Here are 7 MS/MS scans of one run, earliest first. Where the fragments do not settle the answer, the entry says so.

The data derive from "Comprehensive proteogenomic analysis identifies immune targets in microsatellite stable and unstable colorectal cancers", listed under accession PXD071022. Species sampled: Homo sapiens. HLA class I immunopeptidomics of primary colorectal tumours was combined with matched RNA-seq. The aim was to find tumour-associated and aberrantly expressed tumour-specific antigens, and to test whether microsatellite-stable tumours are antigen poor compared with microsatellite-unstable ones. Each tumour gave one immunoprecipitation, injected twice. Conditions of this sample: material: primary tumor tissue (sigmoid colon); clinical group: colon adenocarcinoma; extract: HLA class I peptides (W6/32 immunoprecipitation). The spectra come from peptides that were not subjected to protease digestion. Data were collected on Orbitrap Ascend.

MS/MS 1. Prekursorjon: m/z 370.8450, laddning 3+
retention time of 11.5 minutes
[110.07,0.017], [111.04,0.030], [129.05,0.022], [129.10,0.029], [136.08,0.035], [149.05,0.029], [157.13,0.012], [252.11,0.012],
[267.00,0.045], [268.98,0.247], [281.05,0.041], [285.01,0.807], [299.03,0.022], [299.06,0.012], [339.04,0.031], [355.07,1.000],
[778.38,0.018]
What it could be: unidentified

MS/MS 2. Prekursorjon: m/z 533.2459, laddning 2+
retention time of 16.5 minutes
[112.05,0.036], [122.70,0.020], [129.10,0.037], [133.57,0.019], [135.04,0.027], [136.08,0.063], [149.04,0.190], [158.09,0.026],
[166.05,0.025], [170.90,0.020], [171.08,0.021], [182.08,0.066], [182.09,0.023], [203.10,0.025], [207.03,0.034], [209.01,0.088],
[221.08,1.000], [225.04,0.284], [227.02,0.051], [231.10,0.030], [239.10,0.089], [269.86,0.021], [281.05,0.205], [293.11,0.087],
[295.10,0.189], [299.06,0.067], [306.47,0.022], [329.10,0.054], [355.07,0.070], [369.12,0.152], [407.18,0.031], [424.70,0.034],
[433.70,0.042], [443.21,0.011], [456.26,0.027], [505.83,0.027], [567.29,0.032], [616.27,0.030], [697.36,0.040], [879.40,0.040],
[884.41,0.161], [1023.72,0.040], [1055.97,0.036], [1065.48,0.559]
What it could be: unassigned

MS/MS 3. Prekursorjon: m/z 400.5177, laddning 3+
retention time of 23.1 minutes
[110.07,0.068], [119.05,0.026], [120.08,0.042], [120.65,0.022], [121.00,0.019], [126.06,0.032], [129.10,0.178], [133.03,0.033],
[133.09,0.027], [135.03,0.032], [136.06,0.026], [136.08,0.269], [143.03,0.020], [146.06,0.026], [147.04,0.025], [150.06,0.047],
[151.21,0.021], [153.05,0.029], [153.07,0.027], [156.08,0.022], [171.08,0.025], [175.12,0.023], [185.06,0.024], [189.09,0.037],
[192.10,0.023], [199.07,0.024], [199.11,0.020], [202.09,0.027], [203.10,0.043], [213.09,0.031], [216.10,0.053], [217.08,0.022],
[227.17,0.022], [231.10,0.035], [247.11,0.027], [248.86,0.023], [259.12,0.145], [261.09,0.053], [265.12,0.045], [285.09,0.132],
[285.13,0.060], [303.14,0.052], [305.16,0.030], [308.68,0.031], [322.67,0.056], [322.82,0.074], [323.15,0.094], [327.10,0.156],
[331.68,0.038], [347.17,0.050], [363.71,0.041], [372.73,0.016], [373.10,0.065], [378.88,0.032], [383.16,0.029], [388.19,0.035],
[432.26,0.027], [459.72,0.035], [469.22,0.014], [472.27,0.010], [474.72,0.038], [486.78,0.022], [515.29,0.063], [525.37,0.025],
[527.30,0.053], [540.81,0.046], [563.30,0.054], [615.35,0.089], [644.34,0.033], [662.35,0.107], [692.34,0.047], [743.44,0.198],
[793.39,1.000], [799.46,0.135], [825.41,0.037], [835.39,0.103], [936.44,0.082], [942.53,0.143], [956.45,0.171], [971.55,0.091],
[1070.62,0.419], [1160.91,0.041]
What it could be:
#1 NEYTERKEM: 98%
Calculated mass: 1198.5288 Da
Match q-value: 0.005
Species: Homo sapiens
Stretches of unproven order: N1-E2, R6-E8
Peak labels: 150.06 [y1], 563.30 [y4], 692.34 [y5], 793.39 [y6], 956.45 [y7], 261.09 [y2-H2O], 388.19 [y6-H2O++], 216.10 [a2], 515.29 [TERK internal], 136.08 [Y immonium]

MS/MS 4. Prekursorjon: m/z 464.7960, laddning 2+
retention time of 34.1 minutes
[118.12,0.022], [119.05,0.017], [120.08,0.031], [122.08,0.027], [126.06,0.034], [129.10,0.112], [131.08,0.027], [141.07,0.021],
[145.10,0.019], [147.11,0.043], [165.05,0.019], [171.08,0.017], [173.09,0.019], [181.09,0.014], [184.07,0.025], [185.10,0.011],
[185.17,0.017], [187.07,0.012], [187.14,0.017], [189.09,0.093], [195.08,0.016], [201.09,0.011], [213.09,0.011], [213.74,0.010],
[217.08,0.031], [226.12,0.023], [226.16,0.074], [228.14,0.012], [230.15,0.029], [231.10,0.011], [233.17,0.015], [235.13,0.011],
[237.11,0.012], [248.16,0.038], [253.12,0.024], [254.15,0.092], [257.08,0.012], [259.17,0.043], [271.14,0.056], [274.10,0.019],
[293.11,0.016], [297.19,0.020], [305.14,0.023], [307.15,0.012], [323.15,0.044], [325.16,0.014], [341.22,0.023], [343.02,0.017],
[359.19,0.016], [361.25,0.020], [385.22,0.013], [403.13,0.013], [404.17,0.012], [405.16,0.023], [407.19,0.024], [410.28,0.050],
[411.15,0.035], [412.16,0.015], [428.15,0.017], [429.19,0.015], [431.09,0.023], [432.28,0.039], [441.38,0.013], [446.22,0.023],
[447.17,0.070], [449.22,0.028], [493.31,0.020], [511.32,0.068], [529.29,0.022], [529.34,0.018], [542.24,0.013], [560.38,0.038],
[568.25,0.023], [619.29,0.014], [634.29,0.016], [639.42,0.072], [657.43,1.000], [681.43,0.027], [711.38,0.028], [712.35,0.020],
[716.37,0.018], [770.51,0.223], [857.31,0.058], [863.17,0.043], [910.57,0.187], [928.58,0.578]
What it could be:
#1 GTLPKALTK: 99%
Calculated mass: 927.5753 Da
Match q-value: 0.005
Species: Homo sapiens
Stretches of unproven order: G1-T2
Peak labels: 147.11 [y1], 248.16 [y2], 361.25 [y3], 432.28 [y4], 560.38 [y5], 657.43 [y6], 770.51 [y7], 681.43 [b7], 341.22 [b7++], 129.10 [y1-H2O], 230.15 [y2-H2O], 639.42 [y6-H2O], 141.07 [b2-H2O], 254.15 [b3-H2O], 131.08 [a2], 928.58 [precursor], 297.19 [PKA internal], 410.28 [LPKA internal], 511.32 [PKALT internal]

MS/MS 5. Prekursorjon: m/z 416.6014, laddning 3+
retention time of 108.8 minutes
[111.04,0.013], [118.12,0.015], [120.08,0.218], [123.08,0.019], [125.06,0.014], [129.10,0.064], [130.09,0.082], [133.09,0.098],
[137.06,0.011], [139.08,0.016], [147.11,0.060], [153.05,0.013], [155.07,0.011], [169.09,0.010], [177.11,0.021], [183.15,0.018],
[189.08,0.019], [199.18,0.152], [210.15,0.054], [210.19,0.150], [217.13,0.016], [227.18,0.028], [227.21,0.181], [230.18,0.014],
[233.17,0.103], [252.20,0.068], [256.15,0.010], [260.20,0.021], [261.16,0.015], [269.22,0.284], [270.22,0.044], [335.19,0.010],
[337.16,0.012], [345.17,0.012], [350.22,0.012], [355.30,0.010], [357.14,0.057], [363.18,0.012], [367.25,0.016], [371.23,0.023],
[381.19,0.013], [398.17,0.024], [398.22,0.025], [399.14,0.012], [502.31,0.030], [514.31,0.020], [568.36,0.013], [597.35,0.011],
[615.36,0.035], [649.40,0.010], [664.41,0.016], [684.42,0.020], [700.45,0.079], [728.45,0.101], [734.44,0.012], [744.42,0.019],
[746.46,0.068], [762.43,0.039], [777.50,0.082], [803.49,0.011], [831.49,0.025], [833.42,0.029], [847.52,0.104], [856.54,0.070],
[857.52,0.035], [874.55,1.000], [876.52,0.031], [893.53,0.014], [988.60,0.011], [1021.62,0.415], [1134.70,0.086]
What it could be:
#1 ILFPLRFTLK: 98%
Calculated mass: 1246.7802 Da
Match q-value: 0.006
Species: Homo sapiens
Stretches of unproven order: R6-T8
Peak labels: 147.11 [y1], 260.20 [y2], 664.41 [y5], 777.50 [y6], 874.55 [y7], 1021.62 [y8], 1134.70 [y9], 227.18 [b2], 988.60 [b8], 129.10 [y1-H2O], 130.09 [y1-NH3], 856.54 [y7-H2O], 857.52 [y7-NH3], 502.31 [y8-H2O++], 199.18 [a2], 233.17 [LF-CO internal], 261.16 [LF internal], 367.25 [PLR internal], 514.31 [FPLR internal], 615.36 [PLRFT internal], 728.45 [PLRFTL internal], 120.08 [F immonium]

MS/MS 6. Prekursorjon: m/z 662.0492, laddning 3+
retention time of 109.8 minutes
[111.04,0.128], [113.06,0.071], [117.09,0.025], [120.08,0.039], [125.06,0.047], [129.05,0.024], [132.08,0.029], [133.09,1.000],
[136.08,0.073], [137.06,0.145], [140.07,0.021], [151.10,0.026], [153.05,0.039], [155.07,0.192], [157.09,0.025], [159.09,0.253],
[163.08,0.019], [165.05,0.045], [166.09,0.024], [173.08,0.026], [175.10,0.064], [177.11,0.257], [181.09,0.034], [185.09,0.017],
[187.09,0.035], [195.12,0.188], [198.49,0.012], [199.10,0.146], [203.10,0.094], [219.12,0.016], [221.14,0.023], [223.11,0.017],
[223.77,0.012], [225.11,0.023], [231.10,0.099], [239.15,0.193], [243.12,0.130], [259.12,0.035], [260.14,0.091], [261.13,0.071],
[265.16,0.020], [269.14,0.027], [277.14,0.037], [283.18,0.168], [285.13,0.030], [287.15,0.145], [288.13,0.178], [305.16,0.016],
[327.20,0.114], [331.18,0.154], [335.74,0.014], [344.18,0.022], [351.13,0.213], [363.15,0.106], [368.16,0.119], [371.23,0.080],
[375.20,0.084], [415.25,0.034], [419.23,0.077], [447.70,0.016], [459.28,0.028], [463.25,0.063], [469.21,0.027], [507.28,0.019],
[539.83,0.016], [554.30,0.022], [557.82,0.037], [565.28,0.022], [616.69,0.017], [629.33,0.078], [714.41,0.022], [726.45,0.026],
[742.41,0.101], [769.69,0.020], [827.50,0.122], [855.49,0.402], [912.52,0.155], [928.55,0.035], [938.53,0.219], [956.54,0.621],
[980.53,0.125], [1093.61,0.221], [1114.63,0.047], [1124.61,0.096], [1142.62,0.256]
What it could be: no reliable match
Seems to contain ions of: TEIERLITWY, charge 2, m/z 662.35; its peaks: 231.10 [b2], 344.18 [b3], 368.16 [y2], 469.21 [y3], 629.33 [b5], 742.41 [b6], 855.49 [b7], 956.54 [b8], 1093.61 [y8], 1142.62 [b9]

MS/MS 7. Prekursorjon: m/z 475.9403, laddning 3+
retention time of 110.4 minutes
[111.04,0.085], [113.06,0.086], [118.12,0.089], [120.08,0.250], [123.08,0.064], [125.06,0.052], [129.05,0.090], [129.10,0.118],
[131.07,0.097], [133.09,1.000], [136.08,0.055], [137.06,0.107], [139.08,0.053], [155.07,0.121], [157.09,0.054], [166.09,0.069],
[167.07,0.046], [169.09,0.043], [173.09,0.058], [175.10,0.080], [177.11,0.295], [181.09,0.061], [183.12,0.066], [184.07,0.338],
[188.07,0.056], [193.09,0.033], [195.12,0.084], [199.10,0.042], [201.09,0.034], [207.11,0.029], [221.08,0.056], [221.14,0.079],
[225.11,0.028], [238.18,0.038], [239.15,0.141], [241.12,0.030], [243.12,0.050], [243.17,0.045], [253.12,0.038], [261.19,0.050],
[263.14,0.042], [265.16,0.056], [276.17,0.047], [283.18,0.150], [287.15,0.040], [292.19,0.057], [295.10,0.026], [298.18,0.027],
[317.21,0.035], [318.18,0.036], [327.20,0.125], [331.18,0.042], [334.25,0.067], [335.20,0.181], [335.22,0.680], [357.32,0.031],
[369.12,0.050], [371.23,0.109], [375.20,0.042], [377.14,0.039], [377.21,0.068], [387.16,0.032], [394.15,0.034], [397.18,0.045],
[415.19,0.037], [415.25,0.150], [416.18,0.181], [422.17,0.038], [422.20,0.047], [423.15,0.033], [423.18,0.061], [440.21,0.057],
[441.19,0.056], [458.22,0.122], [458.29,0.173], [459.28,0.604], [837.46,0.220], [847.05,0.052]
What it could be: not identified